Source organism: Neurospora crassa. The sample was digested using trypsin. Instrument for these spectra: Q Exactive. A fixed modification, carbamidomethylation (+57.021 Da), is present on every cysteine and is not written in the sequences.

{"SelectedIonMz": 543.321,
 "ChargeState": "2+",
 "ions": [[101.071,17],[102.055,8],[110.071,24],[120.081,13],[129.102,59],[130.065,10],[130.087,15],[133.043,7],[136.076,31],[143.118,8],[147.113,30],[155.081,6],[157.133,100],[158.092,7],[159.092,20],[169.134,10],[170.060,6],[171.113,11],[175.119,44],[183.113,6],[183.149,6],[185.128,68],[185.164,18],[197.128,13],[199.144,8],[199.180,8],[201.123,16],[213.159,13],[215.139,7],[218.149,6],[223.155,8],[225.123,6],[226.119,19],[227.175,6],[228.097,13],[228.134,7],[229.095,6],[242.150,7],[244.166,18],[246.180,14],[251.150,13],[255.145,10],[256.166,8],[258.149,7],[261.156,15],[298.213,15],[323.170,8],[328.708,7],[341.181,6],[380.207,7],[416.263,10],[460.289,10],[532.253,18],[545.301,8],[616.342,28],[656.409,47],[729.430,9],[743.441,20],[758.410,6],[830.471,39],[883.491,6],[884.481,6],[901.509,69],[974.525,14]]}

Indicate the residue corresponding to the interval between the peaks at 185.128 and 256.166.
A gap of 71.038 fits alanine (A), residue mass 71.037.

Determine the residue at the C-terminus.
Arginine [R].

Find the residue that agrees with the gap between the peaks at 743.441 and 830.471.
That is a gap of 87.030, so it matches serine (S) (residue mass 87.032).

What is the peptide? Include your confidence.
AIASSPVTIAR
Estimated confidence: 99%
Alternative assignments: nothing close

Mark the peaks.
[(157.133, "a2"), (901.509, "y9"), (185.128, "b2"), (656.409, "y6"), (175.119, "y1"), (830.471, "y8"), (743.441, "y7"), (460.289, "y4"), (256.166, "b3"), (158.092, "y1-NH3"), (328.708, "y6++"), (884.481, "y9-NH3"), (883.491, "y9-H2O")]

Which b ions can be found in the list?
b2 and b3.

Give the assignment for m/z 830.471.
The ion y8 gives the peak at m/z 830.471; it corresponds to the last 8 residues (SSPVTIAR), charge 1+.